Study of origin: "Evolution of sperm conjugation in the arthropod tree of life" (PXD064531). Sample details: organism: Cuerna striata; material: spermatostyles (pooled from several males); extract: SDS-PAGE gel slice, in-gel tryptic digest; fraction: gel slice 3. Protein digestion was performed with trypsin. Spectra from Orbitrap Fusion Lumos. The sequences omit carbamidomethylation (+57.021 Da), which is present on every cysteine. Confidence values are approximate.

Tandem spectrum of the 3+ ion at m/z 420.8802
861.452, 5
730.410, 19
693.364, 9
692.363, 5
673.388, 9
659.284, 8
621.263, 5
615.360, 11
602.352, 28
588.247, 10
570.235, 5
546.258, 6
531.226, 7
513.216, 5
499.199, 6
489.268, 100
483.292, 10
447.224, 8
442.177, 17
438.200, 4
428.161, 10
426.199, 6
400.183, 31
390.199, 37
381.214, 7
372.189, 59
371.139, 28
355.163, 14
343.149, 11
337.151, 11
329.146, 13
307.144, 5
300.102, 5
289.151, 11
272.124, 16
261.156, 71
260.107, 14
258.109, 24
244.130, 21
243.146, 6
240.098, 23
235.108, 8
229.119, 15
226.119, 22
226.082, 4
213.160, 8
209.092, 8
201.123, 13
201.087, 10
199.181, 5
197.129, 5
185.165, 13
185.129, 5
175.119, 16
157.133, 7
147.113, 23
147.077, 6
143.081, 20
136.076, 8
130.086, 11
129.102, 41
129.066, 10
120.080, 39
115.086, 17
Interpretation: AAEQMGAIVENK
Confidence: almost certain
Monoisotopic mass: 1259.6180 Da | Mass error: +0.6 ppm | Explained intensity: 70% | Bond coverage: 10 of 11 | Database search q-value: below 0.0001 | Measured neutral mass: 1259.619 Da | Order not shown by the fragments: none
Peak annotations:
m/z 115.09: a2+
m/z 129.07: int. GA
m/z 129.10: y1-H2O+
m/z 130.09: y1-NH3+
m/z 143.08: b2+
m/z 147.11: y1+
m/z 157.13: int. AI-CO
m/z 185.13: int. AI
m/z 185.17: int. IV-CO
m/z 201.09: int. AE
m/z 201.12: int. VE-CO
m/z 213.16: int. IV
m/z 229.12: int. VE
m/z 240.10: int. EQ-H2O
m/z 243.15: y2-H2O+
m/z 244.13: a3+
m/z 258.11: int. EQ
m/z 260.11: int. QM
m/z 261.16: y2+
m/z 272.12: b3+
m/z 329.15: int. AEQ
m/z 372.19: y3-H2O+
m/z 390.20: y3+
m/z 400.18: b4+
m/z 489.27: y4+
m/z 513.22: b5-H2O+
m/z 531.23: b5+
m/z 570.24: b6-H2O+
m/z 588.25: b6+
m/z 602.35: y5+
m/z 659.28: b7+
m/z 673.39: y6+
m/z 730.41: y7+
m/z 861.45: y8+